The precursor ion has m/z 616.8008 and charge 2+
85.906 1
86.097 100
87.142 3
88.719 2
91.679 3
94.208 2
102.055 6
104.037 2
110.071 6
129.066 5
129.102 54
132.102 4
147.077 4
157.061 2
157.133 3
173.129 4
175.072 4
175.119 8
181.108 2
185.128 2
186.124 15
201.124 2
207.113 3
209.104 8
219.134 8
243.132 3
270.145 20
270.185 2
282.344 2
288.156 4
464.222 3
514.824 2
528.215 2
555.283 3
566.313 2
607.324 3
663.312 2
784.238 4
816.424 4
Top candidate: SSLATM[+15.9949]AHAQSL (confidence 0.75)
Peaks accounted for:
ion	m/z
imm. L/I	86.097
imm. H	110.071
y1+	132.102
a2+	147.077
b2-H2O+	157.061
int LA-CO	157.133
b2+	175.072
int AH-CO	181.108
int LA	185.128
y2-H2O+	201.124
int AH	209.104
y2+	219.134
b3-H2O+	270.145
b3+	288.156
y9-H2O++	464.222

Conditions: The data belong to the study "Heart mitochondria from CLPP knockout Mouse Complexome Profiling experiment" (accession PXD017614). Species sampled: Mus musculus. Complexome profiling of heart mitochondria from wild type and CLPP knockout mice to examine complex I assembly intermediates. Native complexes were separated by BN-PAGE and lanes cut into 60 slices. Recorded for this sample: material: heart mitochondria; extract: digitonin, BN-PAGE gel slices. enzyme=trypsin. MS instrument: Q Exactive. Multiply charged fragments may be listed at their singly charged m/z, since the data were charge-deconvoluted.